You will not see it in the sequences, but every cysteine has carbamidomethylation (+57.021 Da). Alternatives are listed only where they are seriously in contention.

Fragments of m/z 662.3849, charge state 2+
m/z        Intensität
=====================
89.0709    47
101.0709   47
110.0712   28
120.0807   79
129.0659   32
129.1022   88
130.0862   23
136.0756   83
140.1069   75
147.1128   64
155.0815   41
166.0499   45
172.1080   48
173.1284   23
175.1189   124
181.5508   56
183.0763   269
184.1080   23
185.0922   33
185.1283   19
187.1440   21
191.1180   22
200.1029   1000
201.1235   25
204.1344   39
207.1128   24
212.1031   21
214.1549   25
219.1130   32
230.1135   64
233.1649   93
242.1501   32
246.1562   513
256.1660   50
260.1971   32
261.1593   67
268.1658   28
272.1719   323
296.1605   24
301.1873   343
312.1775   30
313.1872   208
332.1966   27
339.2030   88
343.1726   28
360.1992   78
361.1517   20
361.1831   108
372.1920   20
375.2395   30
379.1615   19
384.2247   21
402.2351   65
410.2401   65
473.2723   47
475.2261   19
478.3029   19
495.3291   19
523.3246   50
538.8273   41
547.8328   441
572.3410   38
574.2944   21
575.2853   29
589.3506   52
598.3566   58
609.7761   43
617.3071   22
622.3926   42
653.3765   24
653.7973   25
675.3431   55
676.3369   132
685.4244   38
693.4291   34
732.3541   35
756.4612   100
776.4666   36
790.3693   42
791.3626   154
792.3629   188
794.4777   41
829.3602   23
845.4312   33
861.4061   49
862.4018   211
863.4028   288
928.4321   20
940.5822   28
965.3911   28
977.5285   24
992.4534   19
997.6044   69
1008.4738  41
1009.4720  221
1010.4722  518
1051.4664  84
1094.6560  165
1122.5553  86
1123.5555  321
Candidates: {"GATPGK[Propionyl]ALVATPGK": 0.90}
Elemental formula: C59H102N16O18; Monoisotopic mass: 1322.7558 Da; Error: -0.4 ppm; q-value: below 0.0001; Protein match: Nucleolin (NCL, P19338); Position in protein: 111-124; Taxon: Homo sapiens; Order not shown by the fragments: G1-A2
Identified fragments:
a2	101.0709
b2	129.0659
y1-H2O	129.1022
y1-NH3	130.0862
y1	147.1128
y2	204.1344
b3-H2O	212.1031
b3	230.1135
y3	301.1873
int GK[Propionyl]A	313.1872
int PGK[Propionyl]	339.2030
y4-H2O	384.2247
y4	402.2351
int PGK[Propionyl]A	410.2401
y5	473.2723
int PGK[Propionyl]AL	523.3246
y11-H2O²⁺	538.8273
y11²⁺	547.8328
y6	572.3410
y12-H2O²⁺	589.3506
y12²⁺	598.3566
int PGK[Propionyl]ALV	622.3926
p-H2O²⁺	653.3765
y7	685.4244
y8	756.4612
y9	940.5822
y10	997.6044
y11	1094.6560

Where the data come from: Organisms in this study: Escherichia coli and Homo sapiens. Sample conditions: strain: A549; material: cells; treatment: no fixation; dose: 1 mM labeling reagent; time: 30 min labeling; medium: Ham's F-12K with 10% FBS. Protease used: trypsin. These are HCD spectra acquired on Orbitrap Eclipse.